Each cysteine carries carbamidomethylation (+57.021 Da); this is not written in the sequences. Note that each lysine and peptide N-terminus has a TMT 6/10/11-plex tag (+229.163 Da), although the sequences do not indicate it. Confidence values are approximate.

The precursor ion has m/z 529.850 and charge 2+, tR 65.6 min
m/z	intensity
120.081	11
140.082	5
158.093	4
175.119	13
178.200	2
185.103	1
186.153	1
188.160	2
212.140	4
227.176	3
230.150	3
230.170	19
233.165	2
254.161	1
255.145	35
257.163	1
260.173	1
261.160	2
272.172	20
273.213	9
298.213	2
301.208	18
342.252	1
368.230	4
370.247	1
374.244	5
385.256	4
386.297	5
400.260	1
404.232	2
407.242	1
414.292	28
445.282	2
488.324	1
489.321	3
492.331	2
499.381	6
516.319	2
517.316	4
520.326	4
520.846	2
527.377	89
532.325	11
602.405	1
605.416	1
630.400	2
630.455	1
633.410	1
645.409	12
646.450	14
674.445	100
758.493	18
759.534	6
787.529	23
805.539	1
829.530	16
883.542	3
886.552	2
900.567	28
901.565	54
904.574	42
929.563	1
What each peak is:
120.081,immonium F
158.093,y1-NH3
175.119,y1
227.176,LL internal
230.170,whole tag
233.165,LF-CO internal
254.161,y2-H2O
255.145,y2-NH3
261.160,LF internal
272.172,y2
273.213,a1
301.208,b1
368.230,y3-NH3
374.244,LLF internal
385.256,y3
386.297,a2
414.292,b2
499.381,a3
520.846,precursor-H2O++
527.377,b3
532.325,y4
645.409,y5
646.450,a4
674.445,b4
758.493,y6
759.534,a5
787.529,b5
Proposed peptide: ALLFIPR
Reliability: 98%
Chemical formula: C49[13C]4H88N11[15N]O10
Theoretical neutral mass: 1057.6851 Da
Matched intensity: 70%
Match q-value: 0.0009
Measured neutral mass: 1057.685 Da
Residues whose order the peaks leave open: none

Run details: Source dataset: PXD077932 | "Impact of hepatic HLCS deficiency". The analysed material came from Mus musculus. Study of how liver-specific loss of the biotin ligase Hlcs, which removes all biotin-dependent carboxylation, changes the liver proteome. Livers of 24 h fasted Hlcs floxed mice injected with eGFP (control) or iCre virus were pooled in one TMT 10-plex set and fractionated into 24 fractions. Experimental condition: run type: fraction series; material: liver; genotype: Hlcs floxed; time: 24 h fasted; tmt mix: eGFP-injected control and iCre-injected Hlcs liver knockout; fraction: 24. Protein cleavage by trypsin. Fragmentation was carried out by HCD, with Orbitrap Fusion Lumos as the instrument.